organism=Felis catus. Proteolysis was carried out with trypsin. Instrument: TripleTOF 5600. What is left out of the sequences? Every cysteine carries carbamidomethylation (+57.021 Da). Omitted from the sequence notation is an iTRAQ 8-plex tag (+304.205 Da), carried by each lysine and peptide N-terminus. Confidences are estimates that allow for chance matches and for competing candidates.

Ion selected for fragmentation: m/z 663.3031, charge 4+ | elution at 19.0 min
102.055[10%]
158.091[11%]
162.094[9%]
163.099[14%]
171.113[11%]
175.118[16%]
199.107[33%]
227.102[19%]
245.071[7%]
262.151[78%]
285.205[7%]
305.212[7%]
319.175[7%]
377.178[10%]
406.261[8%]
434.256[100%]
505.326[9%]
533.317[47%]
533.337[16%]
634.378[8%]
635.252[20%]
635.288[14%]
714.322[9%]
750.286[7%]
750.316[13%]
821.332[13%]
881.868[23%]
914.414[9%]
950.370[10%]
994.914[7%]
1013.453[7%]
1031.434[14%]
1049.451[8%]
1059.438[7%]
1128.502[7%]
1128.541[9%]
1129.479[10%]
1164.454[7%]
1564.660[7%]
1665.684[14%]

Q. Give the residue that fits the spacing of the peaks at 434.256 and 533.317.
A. Gap 99.061: valine (V), residue mass 99.068.

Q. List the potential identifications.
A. EVEPEPTEDRDVEADEEDSR, 99%

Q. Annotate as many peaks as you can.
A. 175.12 -> y1; 262.15 -> y2; 377.18 -> y3; 635.25 -> y5; 750.29 -> y6; 821.33 -> y7; 950.37 -> y8; 1049.45 -> y9; 1164.45 -> y10; 1564.66 -> y13; 1665.68 -> y14; 881.87 -> y15++; 994.91 -> y17++; 1059.44 -> y18++; 434.26 -> b1; 533.32 -> b2; 158.09 -> y1-NH3; 1031.43 -> y9-H2O; 1128.50 -> b17-H2O++; 406.26 -> a1; 505.33 -> a2; 634.38 -> a3; 171.11 -> internal PT-CO; 199.11 -> internal PT; 227.10 -> internal EP; 102.06 -> imm. E; 305.21 -> whole tag

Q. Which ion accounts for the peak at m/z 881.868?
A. At m/z 881.868 the ion is y15++, which denotes the last 15 residues (PTEDRDVEADEEDSR), charge 2+.

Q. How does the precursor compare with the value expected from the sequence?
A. Compared with the calculated m/z (663.3031), the error amounts to 0.0 ppm.

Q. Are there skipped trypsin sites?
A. 1: after R10.

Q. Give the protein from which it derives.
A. Eukaryotic translation initiation factor 2 subunit 2 (EIF2S2, A0ABI8A9Q1), residues 124 to 143.